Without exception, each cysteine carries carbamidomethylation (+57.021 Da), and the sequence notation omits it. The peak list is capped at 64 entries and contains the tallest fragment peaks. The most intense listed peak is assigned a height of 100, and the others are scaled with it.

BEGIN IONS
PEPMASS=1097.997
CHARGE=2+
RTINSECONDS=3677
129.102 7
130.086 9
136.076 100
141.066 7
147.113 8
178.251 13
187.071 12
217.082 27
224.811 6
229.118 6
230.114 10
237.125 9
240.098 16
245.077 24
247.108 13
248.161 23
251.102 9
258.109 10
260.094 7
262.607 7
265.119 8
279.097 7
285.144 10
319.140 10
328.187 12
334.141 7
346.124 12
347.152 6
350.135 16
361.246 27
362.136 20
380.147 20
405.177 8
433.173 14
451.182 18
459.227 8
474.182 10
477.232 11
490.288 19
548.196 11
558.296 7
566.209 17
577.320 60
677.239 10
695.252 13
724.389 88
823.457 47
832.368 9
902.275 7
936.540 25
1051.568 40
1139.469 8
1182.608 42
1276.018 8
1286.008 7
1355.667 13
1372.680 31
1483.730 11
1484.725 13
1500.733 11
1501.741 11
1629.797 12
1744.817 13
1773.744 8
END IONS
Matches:
#1 ADYTDEQW[Trp->Kynurenin]MDIVFSELTK (prob. 0.90)
Mods: oxidation to kynurenine on W8
Calculated monoisotopic mass: 2193.9776 Da
Intensity explained: 86%
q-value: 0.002
Precursor neutral mass: 2193.979 Da
Labelled peaks: {"y1": 147.11, "y2": 248.16, "y3": 361.25, "y4": 490.29, "y5": 577.32, "y6": 724.39, "y7": 823.46, "y8": 936.54, "y9": 1051.57, "y10": 1182.61, "y11": 1372.68, "y12": 1500.73, "y13": 1629.80, "y14": 1744.82, "b2": 187.07, "b3": 350.14, "b4": 451.18, "b5": 566.21, "b6": 695.25, "y1-H2O": 129.10, "y1-NH3": 130.09, "y11-NH3": 1355.67, "b4-H2O": 433.17, "b5-H2O": 548.20, "b6-H2O": 677.24, "int TD": 217.08, "int DI": 229.12, "int EQ-CO": 230.11, "int YT-CO": 237.13, "int EQ-H2O": 240.10, "int DE": 245.08, "int YT-H2O": 247.11, "int DY-CO": 251.10, "int EQ": 258.11, "int YT": 265.12, "int DY": 279.10, "int QW[Trp->Kynurenin]": 319.14, "int DIV": 328.19, "int TDE": 346.12, "int DYT-H2O": 362.14, "int DYT": 380.15, "int MDIV": 459.23, "int TDEQ": 474.18, "int FSEL": 477.23, "Y immonium": 136.08, "y12 isotope": 1501.74}

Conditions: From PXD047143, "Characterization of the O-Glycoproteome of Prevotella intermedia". The sample was taken from Prevotella intermedia ATCC 25611 = DSM 20706. The sample: strain: ATCC 25611. The protein sample was treated with trypsin for digestion. Instrument for these spectra: Orbitrap Fusion Lumos.